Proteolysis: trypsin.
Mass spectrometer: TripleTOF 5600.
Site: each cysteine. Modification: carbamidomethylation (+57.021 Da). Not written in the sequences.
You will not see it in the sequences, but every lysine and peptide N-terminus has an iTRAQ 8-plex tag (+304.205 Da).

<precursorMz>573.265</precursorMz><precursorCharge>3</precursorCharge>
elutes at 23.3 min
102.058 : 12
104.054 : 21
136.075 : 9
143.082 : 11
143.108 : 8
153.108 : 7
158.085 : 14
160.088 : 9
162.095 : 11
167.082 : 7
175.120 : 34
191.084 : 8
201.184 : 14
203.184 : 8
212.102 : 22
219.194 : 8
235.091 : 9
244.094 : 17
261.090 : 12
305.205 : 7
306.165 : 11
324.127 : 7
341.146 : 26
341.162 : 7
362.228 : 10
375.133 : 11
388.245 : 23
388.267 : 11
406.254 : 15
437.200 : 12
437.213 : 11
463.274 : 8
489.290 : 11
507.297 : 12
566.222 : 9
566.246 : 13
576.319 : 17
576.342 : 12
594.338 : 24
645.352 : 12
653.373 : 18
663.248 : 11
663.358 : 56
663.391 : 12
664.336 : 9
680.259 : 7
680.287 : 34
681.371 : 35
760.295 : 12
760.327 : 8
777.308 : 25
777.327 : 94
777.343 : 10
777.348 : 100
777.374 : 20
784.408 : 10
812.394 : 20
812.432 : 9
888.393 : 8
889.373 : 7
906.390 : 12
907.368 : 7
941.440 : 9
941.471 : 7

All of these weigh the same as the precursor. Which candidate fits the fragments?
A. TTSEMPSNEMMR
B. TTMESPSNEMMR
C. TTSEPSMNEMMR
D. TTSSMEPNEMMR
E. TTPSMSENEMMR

Final answer: D, TTSSMEPNEMMR.

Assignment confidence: 99%
Assignments:
m/z 104.054: immonium M
m/z 175.120: y(1)
m/z 306.165: y(2)
m/z 341.146: int EPN
m/z 375.133: int NEM
m/z 406.254: b(1)
m/z 437.200: y(3)
m/z 489.290: b(2)-H2O
m/z 566.246: y(4)
m/z 576.319: b(3)-H2O
m/z 594.338: b(3)
m/z 663.248: y(5)-NH3
m/z 663.358: b(4)-H2O
m/z 680.287: y(5)
m/z 681.371: b(4)
m/z 777.343: y(6)
m/z 906.390: y(7)
m/z 941.440: b(6)